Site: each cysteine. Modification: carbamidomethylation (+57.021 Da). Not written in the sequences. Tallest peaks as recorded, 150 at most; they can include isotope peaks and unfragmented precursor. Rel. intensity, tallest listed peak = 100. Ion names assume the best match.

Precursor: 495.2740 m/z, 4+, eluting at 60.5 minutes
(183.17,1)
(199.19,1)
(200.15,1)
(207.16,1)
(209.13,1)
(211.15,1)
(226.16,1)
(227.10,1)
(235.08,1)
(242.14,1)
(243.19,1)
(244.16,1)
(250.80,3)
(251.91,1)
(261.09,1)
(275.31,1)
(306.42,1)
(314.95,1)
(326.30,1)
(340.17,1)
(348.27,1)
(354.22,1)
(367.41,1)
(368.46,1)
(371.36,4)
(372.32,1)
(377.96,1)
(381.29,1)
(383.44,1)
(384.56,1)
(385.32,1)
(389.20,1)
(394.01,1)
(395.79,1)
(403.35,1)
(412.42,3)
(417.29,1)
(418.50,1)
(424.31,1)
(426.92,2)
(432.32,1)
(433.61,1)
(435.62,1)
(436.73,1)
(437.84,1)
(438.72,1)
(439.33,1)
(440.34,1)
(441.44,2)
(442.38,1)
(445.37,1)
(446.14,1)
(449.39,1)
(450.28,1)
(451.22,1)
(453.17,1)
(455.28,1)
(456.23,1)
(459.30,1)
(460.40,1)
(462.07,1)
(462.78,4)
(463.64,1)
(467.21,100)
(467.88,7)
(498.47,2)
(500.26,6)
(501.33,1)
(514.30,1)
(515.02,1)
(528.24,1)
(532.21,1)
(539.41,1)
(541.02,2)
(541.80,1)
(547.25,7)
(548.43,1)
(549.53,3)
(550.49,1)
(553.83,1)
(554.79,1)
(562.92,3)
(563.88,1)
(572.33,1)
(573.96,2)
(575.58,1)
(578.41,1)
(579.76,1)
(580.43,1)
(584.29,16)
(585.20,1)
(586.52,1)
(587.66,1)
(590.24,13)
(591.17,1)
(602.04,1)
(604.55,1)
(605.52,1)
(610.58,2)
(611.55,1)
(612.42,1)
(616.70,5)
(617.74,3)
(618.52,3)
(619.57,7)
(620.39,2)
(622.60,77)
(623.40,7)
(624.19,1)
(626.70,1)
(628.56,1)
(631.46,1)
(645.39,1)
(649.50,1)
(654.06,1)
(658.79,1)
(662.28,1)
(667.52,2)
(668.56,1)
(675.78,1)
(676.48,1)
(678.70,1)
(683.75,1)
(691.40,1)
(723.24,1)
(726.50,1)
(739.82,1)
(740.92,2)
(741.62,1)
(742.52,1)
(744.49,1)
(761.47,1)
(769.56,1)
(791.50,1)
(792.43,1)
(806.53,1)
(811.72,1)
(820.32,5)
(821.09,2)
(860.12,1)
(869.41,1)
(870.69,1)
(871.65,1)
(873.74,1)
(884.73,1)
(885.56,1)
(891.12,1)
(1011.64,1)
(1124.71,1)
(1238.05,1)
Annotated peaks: 622.60 is y18³⁺ | 584.29 is y17-H2O³⁺ | 590.24 is y17³⁺ | 619.57 is b11²⁺ | 547.25 is y16³⁺ | 500.26 is y6 | 820.32 is y16²⁺ | 371.36 is y8²⁺ | 250.80 is y6²⁺ | 549.53 is y11²⁺ | 412.42 is y12³⁺ | 441.44 is b8²⁺ | 501.33 is y6 iso1
Possible sequences: {"IPEGTFVHNIELKPGAGAK": 0.99}
Modified residues: none | Calculated monoisotopic mass: 1977.0684 Da | Precursor mass error: -0.7 ppm | Intensity explained: 41% | Bond coverage: 7 of 18

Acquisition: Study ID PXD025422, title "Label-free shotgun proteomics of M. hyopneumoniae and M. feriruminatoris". Species in the dataset: Mesomycoplasma hyopneumoniae 232 and Mycoplasma feriruminatoris. The sample: strain: 232; material: cells; medium: Hayflick medium without glucose with 0.5% sodium pyruvate; time: 48 h growth. Peptides were generated by digestion with trypsin. The spectra come from LTQ Orbitrap Velos, and fragmentation was by CID. Fragment masses are of low resolution, good to about 0.5 m/z.